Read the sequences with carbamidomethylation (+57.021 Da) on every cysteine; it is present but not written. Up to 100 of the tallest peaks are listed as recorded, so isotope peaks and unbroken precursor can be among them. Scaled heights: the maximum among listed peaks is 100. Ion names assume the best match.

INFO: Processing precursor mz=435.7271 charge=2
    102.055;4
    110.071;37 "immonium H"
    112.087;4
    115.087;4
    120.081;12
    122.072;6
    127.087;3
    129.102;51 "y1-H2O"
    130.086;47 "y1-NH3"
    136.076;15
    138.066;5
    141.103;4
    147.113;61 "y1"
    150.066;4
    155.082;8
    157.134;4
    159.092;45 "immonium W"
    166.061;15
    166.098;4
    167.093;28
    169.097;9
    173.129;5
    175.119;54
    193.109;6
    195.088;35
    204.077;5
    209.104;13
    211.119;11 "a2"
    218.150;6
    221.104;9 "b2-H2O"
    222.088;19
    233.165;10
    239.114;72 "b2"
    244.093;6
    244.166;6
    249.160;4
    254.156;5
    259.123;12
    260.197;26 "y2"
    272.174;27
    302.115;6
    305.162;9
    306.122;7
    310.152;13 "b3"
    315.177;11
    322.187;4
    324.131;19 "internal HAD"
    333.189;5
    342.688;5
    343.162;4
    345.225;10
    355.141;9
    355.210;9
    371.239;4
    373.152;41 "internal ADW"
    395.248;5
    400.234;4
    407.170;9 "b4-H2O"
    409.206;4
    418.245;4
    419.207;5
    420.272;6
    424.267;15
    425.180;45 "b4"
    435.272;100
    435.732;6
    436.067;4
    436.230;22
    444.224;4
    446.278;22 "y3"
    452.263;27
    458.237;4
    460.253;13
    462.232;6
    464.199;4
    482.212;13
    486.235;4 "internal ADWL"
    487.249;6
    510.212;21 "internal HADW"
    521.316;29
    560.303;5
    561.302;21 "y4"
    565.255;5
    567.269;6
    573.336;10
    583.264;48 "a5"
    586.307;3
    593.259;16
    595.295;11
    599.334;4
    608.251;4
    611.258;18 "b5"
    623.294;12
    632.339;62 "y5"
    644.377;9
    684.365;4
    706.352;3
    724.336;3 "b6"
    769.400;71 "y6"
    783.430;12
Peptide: THADWLK
Estimated confidence: confident, 99%
PTMs: none | Mass error: +0.1 ppm | Intensity explained: 48% | Bonds covered: 6 of 6 | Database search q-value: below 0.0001 | Measured neutral mass: 869.440 Da

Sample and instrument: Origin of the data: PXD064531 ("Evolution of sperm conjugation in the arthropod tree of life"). The study traces how sperm conjugation evolved across arthropods and uses comparative proteomics of spermatostyles (sperm conjugate structures) from true bugs to test for molecular convergence with beetles. Spermatostyles pooled from several males were prepared in two replicate samples per species, each split into four gel slices. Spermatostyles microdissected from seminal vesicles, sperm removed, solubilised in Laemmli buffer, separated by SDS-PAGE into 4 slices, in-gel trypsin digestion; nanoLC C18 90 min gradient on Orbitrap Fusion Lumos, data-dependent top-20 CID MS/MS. Sample conditions: organism: Cuerna striata; material: spermatostyles (pooled from several males); extract: SDS-PAGE gel slice, in-gel tryptic digest; fraction: gel slice 4. Proteolytic enzyme: trypsin. The measurements were made on Orbitrap Fusion Lumos.